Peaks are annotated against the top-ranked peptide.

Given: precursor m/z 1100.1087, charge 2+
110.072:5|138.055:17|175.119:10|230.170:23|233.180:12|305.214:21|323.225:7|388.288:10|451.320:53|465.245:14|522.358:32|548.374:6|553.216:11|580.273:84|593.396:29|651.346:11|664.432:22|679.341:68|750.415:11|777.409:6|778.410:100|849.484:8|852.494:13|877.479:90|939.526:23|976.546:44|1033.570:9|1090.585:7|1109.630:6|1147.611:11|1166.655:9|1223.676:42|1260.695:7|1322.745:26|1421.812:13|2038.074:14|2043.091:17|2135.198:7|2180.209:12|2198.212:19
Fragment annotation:
- 778.410: b4
- 877.479: b5
- 580.273: b2
- 679.341: b3
- 451.320: y1
- 976.546: b6
- 1223.676: y11
- 522.358: y2
- 593.396: y3
- 1322.745: y12
- 939.526: y7
- 664.432: y4
- 305.214: cleaved tag
- 465.245: b1
- 852.494: y6
- 1421.812: y13
- 651.346: a3
- 1147.611: b9
- 750.415: a4
- 1166.655: y10
- 1033.570: b7
- 849.484: a5
- 1090.585: b8
- 1260.695: b10
- 1109.630: y9
Ranked matches:
1. (tmtpro)-C(cam)DVVVVGGGISGMAAAK(tmtpro) 99%
Formula: C82[13C]14H165N21[15N]4O28S2
Calculated mass: 2198.2048 Da
Mass error: -0.9 ppm
Intensity explained: 81%
Bond coverage: 15 of 16
Taxon: Homo sapiens
Order taken from the database: G12-M13

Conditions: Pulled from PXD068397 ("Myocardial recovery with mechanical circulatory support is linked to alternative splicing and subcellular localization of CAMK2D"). The sample derives from Homo sapiens. The digest was prepared with trypsin. Measured on Q Exactive HF-X. Charge deconvolution was applied to those fragments whose charge was readable.